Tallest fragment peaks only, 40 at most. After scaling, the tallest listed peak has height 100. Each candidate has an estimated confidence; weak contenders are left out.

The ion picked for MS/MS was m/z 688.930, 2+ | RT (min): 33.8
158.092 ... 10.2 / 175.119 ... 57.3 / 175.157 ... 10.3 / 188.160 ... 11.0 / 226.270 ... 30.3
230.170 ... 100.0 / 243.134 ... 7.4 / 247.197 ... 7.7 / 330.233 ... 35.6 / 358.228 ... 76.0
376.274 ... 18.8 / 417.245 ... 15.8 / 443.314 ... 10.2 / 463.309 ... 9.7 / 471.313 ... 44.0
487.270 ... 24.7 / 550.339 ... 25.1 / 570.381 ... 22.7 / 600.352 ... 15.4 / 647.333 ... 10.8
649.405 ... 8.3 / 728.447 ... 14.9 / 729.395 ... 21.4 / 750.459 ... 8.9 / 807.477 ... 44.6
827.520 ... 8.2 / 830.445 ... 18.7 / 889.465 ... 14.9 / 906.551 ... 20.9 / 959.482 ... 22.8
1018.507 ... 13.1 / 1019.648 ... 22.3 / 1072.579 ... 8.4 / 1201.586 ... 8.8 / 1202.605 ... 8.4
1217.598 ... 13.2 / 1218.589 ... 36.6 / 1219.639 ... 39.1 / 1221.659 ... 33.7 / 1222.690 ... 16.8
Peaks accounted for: 376.274 is y1 +K[+229.1629] | 463.309 is y2 +S | 550.339 is y3 +S | 649.405 is y4 +V | 750.459 is y5 +T | 807.477 is y6 +G | 906.551 is y7 +V | 1019.648 is y8 +L | 358.228 is b1 +[+229.1629]-Q | 471.313 is b2 +L | 570.381 is b3 +V | 728.447 is b5 +GT | 827.520 is b6 +V | 330.233 is a1 | 443.314 is a2 | 230.170 is intact tag
Ranked matches:
- [+229.1629]-QLVGTVSSK[+229.1629] (confidence 99%)
PTMs: a TMT 6/10/11-plex tag on the N-terminus and a TMT 6/10/11-plex tag on K9; Theoretical neutral mass: 1375.8441 Da; Matched intensity: 51%; Bonds covered: 8 of 8; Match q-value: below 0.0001; Source protein: Nucleolar MIF4G domain-containing protein 1 (NOM1, Q5C9Z4); Protein positions: 633-641; Precursor neutral mass: 1375.845 Da

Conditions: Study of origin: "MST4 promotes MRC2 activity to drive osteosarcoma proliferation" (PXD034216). The sample was taken from Homo sapiens. enzyme=trypsin. Instrument: Orbitrap Fusion; fragmentation: HCD.